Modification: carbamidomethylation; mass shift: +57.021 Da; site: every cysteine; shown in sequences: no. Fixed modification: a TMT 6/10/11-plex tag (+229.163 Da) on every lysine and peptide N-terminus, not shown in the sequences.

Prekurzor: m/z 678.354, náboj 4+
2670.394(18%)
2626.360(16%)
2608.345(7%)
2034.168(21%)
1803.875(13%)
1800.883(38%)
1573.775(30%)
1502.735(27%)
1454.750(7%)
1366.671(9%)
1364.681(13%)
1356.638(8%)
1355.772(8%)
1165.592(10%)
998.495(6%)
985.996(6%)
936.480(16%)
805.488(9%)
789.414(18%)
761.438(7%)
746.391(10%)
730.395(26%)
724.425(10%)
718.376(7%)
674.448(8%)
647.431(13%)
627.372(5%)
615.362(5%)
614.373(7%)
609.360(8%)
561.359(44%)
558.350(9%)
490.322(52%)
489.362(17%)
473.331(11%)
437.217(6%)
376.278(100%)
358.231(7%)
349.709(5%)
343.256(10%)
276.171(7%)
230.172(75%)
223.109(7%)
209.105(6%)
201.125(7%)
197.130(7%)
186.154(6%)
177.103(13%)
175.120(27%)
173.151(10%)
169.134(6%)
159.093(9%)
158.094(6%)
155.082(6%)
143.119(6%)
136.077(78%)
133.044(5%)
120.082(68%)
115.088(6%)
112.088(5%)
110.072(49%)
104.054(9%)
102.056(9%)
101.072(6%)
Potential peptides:
1. LGGTCAFIDAEHALDVSYANK, 0.99
Theoretical neutral mass: 2709.3838 Da
Share of listed intensity explained: 56%
Backbone bonds with an ion: 11 of 20
Protein match: Protein RecA (recA, Q0KE78)
Residues: 95-115
Organism: Cupriavidus necator
Precursor neutral mass: 2709.387 Da
Residues whose order the peaks leave open: G2-T4, I8-E11, H12-D15, V16-S17
Ion assignments:
  376.278 y1
  136.077 imm(Y)
  230.172 tag ion
  120.082 imm(F)
  490.322 y2
  110.072 imm(H)
  561.359 y3
  1800.883 b15
  789.414 b6
  936.480 b7
  1364.681 b11
  343.256 b1
  724.425 y4
  102.056 imm(E)
  558.350 b4
  718.376 b5
  209.105 internal-HA
  437.217 internal-HALD
  133.044 imm(C(cam))

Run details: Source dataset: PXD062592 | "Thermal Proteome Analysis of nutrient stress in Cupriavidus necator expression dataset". The sample derives from Cupriavidus necator H16. Conditions of this sample: strain: H16; material: cells. Proteolysis: trypsin. MS instrument: Q Exactive. These are deconvoluted peaks, so an ion of higher charge, the precursor included, can appear at its 1+ m/z.